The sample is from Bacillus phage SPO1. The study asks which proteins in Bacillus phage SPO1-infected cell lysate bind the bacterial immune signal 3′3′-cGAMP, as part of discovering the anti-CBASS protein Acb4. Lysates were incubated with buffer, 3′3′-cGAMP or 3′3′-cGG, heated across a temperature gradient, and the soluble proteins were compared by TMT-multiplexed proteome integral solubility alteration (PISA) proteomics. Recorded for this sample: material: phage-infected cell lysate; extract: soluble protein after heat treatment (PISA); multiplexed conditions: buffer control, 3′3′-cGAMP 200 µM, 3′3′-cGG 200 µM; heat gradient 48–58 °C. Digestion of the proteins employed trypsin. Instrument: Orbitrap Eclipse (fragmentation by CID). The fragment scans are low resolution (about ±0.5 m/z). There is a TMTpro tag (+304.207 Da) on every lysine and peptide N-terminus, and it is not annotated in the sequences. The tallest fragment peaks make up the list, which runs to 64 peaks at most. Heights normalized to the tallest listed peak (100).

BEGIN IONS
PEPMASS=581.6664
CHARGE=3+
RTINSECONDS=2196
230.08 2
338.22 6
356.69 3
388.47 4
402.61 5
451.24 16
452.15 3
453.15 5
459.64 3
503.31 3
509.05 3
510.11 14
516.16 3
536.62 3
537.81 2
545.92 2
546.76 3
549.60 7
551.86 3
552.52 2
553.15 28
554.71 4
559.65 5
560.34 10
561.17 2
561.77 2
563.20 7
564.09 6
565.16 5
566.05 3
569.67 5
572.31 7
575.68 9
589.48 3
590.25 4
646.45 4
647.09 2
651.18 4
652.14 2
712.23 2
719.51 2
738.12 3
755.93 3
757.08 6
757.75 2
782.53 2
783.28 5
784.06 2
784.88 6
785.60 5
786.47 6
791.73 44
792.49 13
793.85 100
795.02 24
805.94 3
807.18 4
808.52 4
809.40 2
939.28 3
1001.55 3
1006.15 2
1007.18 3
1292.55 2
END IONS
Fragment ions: [(451.24, "y1"), (560.34, "b2"), (338.22, "b3^2"), (459.64, "b5^2"), (503.31, "b6^2"), (546.76, "b7^2"), (590.25, "b8^2"), (1292.55, "b9"), (786.47, "b4-H2O"), (575.68, "precursor-H2O^3"), (452.15, "y1+i"), (561.17, "b2+i")]
Putative peptide: VRDENSSSLK
How sure: high, 99%
Molecular formula: C61[13C]14H129N17[15N]4O25
Explained intensity: 15%
Bonds covered: 7 of 9
Measured neutral mass: 1741.977 Da